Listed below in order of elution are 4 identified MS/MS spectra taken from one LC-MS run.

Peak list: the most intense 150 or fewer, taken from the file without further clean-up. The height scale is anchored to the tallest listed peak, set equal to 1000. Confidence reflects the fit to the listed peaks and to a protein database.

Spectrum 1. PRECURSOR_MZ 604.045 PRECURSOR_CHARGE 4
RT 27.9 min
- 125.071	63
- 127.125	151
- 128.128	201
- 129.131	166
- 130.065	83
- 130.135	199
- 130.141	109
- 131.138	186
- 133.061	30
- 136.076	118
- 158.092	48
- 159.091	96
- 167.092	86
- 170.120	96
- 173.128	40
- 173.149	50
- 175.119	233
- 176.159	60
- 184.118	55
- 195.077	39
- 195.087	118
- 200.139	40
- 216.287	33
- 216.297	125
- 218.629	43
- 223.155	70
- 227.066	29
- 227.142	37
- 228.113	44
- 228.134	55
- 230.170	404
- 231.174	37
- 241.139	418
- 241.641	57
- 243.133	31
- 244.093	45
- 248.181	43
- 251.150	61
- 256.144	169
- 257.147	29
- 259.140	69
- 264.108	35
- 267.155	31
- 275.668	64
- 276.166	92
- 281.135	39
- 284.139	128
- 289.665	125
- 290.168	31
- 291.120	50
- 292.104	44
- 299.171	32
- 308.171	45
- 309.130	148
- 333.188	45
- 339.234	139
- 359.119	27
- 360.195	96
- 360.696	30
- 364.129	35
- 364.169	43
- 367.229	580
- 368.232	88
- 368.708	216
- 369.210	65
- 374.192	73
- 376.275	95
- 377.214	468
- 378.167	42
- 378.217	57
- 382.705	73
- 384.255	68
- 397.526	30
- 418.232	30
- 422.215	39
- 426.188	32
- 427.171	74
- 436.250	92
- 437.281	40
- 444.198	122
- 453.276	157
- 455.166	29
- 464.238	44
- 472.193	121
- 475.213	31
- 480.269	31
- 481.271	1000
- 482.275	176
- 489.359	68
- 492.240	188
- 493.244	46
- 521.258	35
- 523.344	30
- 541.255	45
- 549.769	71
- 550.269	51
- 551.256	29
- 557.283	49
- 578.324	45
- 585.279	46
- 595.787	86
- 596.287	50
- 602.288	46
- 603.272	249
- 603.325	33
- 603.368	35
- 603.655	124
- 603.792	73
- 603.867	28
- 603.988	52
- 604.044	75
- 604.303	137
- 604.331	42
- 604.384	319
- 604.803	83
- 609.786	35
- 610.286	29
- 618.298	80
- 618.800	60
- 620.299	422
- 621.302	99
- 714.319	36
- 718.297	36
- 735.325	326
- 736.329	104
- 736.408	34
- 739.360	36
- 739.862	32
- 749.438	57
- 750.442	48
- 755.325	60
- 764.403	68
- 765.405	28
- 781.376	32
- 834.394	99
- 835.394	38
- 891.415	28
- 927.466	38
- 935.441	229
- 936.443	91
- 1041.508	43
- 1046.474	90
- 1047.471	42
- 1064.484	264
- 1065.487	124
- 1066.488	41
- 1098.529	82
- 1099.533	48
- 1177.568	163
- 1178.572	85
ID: [+229.1629]-HNPWYNGHIETVDQDTTR as its M+1 isotope (99%)
PTMs: a TMT 6/10/11-plex tag on the N-terminus
Elemental formula: C102[13C]4H155N30[15N]O34
Calculated monoisotopic mass: 2411.1457 Da
Bond coverage: 17 of 17
Protein: Hemocyanin type 1 (A0A7R6RYX0)
Location: 973-990
Identified fragments:
  481.271 b2
  367.229 b1
  377.214 y3
  620.299 y5
  241.139 b2^2+
  230.170 intact tag
  735.325 y6
  1064.484 y9
  175.119 y1
  935.441 y8
  128.128 reporter ion
  130.135 reporter ion
  492.240 y4
  131.138 reporter ion
  482.275 b2 M+1
  256.144 internal PW-CO
  129.131 reporter ion
  1177.568 y10
  453.276 a2
  127.125 reporter ion
  309.130 internal NGH
  339.234 a1
  284.139 internal PW
  289.665 b3^2+
  1065.487 y9 M+1
  472.193 internal YNGH
  136.076 Imm-Y
  195.087 internal GH
  130.141 reporter ion
  736.329 y6 M+1
  621.302 y5 M+1
  834.394 y7
  159.091 Imm-W
  276.166 y2
  936.443 y8 M+1
  1046.474 y9-H2O
  368.232 b1 M+1
  167.092 internal GH-CO
  1178.572 y10 M+1
  1098.529 b7
  618.298 b8^2+
  604.044 prec^4+ M+1
  374.192 b4-NH3^2+
  603.792 prec^4+
  382.705 b4^2+
  549.769 b7^2+
  223.155 internal HI-CO
  259.140 y2-NH3
  764.403 b4
  251.150 internal HI
  755.325 internal PWYNGH
  618.800 b8^2+ M+1
  378.217 y3 M+1
  241.641 b2^2+ M+1
  184.118 b1^2+
  550.269 b7^2+ M+1
  1099.533 b7 M+1
  158.092 y1-NH3
  602.288 y5-H2O
  493.244 y4 M+1
  244.093 internal DQ
  541.255 b7-NH3^2+
  308.171 internal GHI
  578.324 b3
  464.238 b5^2+
  1041.508 b6
  1047.471 y9-H2O M+1
  1066.488 y9 M+2
  422.215 internal NGHI
  927.466 b5
  835.394 y7 M+1
  231.174 intact tag M+1
  718.297 y6-NH3
  739.360 b10^2+
  609.786 b8-NH3^2+
  521.258 b6^2+
  736.408 a4
  739.862 b10^2+ M+1
  781.376 b11-NH3^2+
  243.133 internal IE
  290.168 b3^2+ M+1
  475.213 y4-NH3
  610.286 b8-NH3^2+ M+1
  257.147 internal PW-CO M+1
  765.405 b4 M+1
  359.119 internal DQD

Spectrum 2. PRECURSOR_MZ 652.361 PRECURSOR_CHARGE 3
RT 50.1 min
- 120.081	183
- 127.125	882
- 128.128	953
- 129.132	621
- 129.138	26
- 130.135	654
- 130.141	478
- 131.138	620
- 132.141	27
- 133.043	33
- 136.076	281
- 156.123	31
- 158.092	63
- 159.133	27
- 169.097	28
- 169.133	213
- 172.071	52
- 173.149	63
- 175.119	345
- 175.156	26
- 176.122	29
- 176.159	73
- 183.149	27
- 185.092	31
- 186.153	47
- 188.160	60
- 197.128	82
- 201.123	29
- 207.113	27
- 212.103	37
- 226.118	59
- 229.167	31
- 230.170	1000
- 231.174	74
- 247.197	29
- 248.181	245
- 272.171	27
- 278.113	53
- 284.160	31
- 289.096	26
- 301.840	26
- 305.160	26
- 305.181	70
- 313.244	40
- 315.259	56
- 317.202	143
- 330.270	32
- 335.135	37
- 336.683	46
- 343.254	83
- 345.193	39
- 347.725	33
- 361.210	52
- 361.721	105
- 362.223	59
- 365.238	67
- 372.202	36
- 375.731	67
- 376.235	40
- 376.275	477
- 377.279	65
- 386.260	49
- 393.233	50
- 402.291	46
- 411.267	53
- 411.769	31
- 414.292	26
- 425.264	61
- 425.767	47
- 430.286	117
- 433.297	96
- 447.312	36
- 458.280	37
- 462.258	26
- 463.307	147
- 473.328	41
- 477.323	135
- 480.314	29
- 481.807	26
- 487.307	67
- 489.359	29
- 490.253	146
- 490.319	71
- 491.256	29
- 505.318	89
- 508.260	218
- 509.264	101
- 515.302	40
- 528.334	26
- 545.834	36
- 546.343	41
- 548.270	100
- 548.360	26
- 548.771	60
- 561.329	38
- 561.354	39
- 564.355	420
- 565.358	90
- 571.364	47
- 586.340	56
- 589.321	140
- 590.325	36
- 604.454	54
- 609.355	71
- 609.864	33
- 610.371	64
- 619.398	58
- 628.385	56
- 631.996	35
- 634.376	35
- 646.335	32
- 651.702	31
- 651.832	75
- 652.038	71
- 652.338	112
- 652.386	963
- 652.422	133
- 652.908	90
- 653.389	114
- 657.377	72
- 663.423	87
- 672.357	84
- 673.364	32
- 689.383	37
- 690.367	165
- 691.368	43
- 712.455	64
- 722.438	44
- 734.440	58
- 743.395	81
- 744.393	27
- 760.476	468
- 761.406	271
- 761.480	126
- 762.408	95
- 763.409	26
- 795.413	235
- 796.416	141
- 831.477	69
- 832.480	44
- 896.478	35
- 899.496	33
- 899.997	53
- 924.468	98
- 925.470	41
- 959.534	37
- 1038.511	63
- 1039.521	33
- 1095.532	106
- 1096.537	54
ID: [+229.1629]-MEVTAYNGVPVSTK[+229.1629] as its M+1 isotope (99%)
PTMs: a TMT 6/10/11-plex tag on the N-terminus and a TMT 6/10/11-plex tag on K14
Elemental formula: C81[13C]8H146N18[15N]2O26S
Calculated monoisotopic mass: 1953.0647 Da
Bond coverage: 13 of 13
Protein: Hemocyanin type 1 (A0A7R6RYX0)
Location: 3296-3309
Identified fragments:
  230.170 intact tag
  128.128 reporter ion
  127.125 reporter ion
  130.135 reporter ion
  129.132 reporter ion
  131.138 reporter ion
  130.141 reporter ion
  376.275 y1
  760.476 y5
  564.355 y3
  136.076 Imm-Y
  761.406 b5
  690.367 b4
  490.253 b2
  589.321 b3
  477.323 y2
  761.480 y5 M+1
  1095.532 b8
  924.468 b6
  762.408 b5 M+1
  565.358 y3 M+1
  663.423 y4
  672.357 b4-H2O
  743.395 b5-H2O
  231.174 intact tag M+1
  377.279 y1 M+1
  1038.511 b7
  1096.537 b8 M+1
  361.210 b1
  691.368 b4 M+1
  546.343 y3-H2O
  925.470 b6 M+1
  561.329 a3
  335.135 internal YNG
  590.325 b3 M+1
  896.478 a6
  1039.521 b7 M+1
  673.364 b4-H2O M+1
  284.160 internal PVS
  491.256 b2 M+1
  132.141 reporter ion M+1
  744.393 b5-H2O M+1
  763.409 b5 M+2
  462.258 a2
  129.138 reporter ion

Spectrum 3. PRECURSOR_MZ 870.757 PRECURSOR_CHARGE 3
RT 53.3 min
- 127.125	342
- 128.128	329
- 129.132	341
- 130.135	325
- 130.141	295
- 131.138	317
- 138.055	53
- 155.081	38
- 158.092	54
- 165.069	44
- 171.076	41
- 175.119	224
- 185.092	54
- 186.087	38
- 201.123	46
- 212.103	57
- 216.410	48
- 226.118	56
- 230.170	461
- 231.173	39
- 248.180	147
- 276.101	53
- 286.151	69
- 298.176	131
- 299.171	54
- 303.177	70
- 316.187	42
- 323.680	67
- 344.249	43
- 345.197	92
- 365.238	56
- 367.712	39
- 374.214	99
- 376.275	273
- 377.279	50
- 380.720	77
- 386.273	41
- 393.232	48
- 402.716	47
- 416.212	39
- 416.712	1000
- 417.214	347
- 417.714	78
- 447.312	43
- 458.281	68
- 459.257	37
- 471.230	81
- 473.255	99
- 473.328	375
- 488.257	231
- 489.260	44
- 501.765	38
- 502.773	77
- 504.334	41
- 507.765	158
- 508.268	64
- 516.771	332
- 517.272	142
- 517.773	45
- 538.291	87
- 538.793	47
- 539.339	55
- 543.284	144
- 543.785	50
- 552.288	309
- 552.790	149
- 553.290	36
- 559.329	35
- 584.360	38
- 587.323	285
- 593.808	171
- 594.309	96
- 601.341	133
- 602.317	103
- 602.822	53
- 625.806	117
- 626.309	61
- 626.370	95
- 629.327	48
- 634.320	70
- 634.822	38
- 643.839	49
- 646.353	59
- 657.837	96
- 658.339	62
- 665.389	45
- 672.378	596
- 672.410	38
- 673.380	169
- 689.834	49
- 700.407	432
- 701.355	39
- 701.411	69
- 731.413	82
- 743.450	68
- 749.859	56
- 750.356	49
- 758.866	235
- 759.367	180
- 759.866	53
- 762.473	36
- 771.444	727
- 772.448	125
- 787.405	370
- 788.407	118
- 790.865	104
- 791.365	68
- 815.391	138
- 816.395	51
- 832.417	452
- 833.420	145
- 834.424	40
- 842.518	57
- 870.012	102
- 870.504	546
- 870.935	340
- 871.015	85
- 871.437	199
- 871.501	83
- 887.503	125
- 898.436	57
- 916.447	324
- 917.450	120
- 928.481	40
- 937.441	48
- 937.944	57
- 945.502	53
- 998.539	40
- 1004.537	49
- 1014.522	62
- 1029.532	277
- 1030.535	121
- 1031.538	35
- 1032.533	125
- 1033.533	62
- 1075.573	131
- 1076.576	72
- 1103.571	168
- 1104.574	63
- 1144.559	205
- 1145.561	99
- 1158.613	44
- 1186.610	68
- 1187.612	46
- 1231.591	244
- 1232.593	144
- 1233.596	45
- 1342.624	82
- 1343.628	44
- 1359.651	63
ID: [+229.1629]-RMEADISAM[+15.9949]QSDLEDAINAQR as its M+1 isotope (99%)
PTMs: a TMT 6/10/11-plex tag on the N-terminus and oxidation on M9
Elemental formula: C102[13C]4H178N31[15N]O40S2
Calculated monoisotopic mass: 2608.2424 Da
Bond coverage: 18 of 20
Protein: Paramyosin (A0A286QYA2)
Location: 652-672
Identified fragments:
  416.712 b5^2+
  672.378 y6
  230.170 intact tag
  832.417 b5
  787.405 y7
  417.214 b5^2+ M+1
  127.125 reporter ion
  129.132 reporter ion
  516.771 b7^2+
  128.128 reporter ion
  130.135 reporter ion
  916.447 y8
  131.138 reporter ion
  552.288 b8^2+
  130.141 reporter ion
  1029.532 y9
  1231.591 y11
  488.257 y4
  175.119 y1
  1144.559 y10
  673.380 y6 M+1
  1103.571 b8
  507.765 b7-H2O^2+
  552.790 b8^2+ M+1
  833.420 b5 M+1
  543.284 b8-H2O^2+
  1232.593 y11 M+1
  517.272 b7^2+ M+1
  815.391 b5-NH3
  601.341 y5
  1075.573 a8
  1032.533 b7
  1030.535 y9 M+1
  917.450 y8 M+1
  788.407 y7 M+1
  625.806 b9^2+
  790.865 b12^2+
  374.214 y3
  1145.561 y10 M+1
  473.255 b6^2+
  1342.624 y12-NH3
  471.230 y4-NH3
  417.714 b5^2+ M+2
  1076.576 a8 M+1
  303.177 y2
  286.151 y2-NH3
  791.365 b12^2+ M+1
  1186.610 b9-CH4SO
  323.680 b3^2+
  508.268 b7-H2O^2+ M+1
  1359.651 y12
  1104.574 b8 M+1
  1033.533 b7 M+1
  1014.522 b7-H2O
  626.309 b9^2+ M+1
  646.353 b3
  898.436 y8-H2O
  158.092 y1-NH3
  299.171 internal AIN
  276.101 internal M[+15.9949]Q
  945.502 b6
  816.395 b5-NH3 M+1
  543.785 b8-H2O^2+ M+1
  1004.537 a7
  689.834 b10^2+
  629.327 b3-NH3
  201.123 internal IS
  1187.612 b9-CH4SO M+1
  1233.596 y11 M+2
  517.773 b7^2+ M+2
  1343.628 y12-NH3 M+1
  489.260 y4 M+1
  386.273 b1
  928.481 b6-NH3
  834.424 b5 M+2
  231.173 intact tag M+1
  186.087 internal NA
  553.290 b8^2+ M+2
  1031.538 y9 M+2

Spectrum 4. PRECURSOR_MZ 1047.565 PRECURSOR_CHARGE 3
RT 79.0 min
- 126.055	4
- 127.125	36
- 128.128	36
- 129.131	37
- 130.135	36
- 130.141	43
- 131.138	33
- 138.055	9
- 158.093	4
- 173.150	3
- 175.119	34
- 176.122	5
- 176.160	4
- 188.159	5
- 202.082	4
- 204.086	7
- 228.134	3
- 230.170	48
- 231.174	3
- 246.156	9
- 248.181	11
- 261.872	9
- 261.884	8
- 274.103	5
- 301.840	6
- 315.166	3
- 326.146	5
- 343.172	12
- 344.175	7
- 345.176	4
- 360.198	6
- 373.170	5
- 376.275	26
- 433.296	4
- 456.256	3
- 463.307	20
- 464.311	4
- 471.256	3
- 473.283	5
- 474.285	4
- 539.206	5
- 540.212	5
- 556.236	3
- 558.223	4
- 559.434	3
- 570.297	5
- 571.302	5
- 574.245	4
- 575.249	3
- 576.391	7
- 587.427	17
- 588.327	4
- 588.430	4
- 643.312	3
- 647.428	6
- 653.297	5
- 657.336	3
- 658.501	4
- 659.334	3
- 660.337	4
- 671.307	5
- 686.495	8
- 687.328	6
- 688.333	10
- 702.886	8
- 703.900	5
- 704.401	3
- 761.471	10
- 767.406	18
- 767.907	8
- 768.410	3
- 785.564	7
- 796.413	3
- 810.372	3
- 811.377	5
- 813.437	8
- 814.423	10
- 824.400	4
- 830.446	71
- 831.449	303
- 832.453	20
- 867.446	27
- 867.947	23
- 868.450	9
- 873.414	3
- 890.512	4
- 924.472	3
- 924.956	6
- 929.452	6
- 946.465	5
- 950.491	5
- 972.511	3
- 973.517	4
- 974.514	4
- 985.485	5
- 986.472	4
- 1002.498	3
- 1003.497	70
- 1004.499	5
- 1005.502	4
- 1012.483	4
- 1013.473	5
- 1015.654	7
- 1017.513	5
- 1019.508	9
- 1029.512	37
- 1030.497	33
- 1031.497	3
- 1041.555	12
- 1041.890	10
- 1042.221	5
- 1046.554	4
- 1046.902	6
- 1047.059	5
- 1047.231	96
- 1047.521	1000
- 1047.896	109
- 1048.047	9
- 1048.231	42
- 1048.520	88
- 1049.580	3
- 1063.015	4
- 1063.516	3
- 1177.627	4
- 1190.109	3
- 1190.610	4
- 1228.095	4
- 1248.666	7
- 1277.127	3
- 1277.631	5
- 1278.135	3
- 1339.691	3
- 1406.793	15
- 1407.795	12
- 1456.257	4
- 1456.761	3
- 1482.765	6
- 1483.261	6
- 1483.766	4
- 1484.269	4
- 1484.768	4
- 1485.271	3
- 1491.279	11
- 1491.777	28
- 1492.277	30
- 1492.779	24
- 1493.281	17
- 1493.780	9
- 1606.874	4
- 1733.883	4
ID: [+229.1629]-K[+229.1629]VVTEFEDAEERAESAENALSK[+229.1629] as its M+1 isotope (99%)
PTMs: a TMT 6/10/11-plex tag on the N-terminus, a TMT 6/10/11-plex tag on K1 and a TMT 6/10/11-plex tag on K22
Elemental formula: C127[13C]12H226N31[15N]3O47
Calculated monoisotopic mass: 3138.6653 Da
Bond coverage: 16 of 21
Protein: Myosin heavy chain (D2DS60)
Location: 13-34
Identified fragments:
  1047.231 prec^3+
  230.170 intact tag
  130.141 reporter ion
  129.131 reporter ion
  127.125 reporter ion
  130.135 reporter ion
  128.128 reporter ion
  131.138 reporter ion
  867.446 y14^2+
  376.275 y1
  867.947 y14^2+ M+1
  463.307 y2
  767.406 y12^2+
  587.427 b1
  1406.793 b8
  1041.555 prec-NH3^3+
  1407.795 b8 M+1
  1041.890 prec-NH3^3+ M+1
  761.471 y5
  868.450 y14^2+ M+2
  767.907 y12^2+ M+1
  686.495 b2
  702.886 y11^2+
  1248.666 y10
  1015.654 b5
  576.391 y3
  785.564 b3
  647.428 y4
  924.956 y15^2+
  1277.631 y21^2+ M+1
  1042.221 prec-NH3^3+ M+2
  703.900 b8^2+
  1190.610 b17^2+ M+1
  973.517 b13-NH3^2+
  1063.015 y17^2+
  588.430 b1 M+1
  464.311 y2 M+1
  1177.627 y9
  890.512 y6
  658.501 a2
  1606.874 b10
  1733.883 y14
  559.434 a1
  1277.127 y21^2+
  768.410 y12^2+ M+2
  704.401 b8^2+ M+1
  1278.135 y21^2+ M+2
  231.174 intact tag M+1
  1063.516 y17^2+ M+1
  1190.109 b17^2+

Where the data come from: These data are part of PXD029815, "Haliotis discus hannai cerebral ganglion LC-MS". Sample: Haliotis discus hannai. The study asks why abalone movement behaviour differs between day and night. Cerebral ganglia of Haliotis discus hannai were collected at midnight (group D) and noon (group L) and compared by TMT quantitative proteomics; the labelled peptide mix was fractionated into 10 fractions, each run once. Conditions of this sample: run type: fraction series; material: cerebral ganglion; time of day: 00:00 (group D) and 12:00 (group L) mixed in TMT set. Proteolysis was carried out with trypsin. Spectra from LTQ FT, fragmentation method HCD.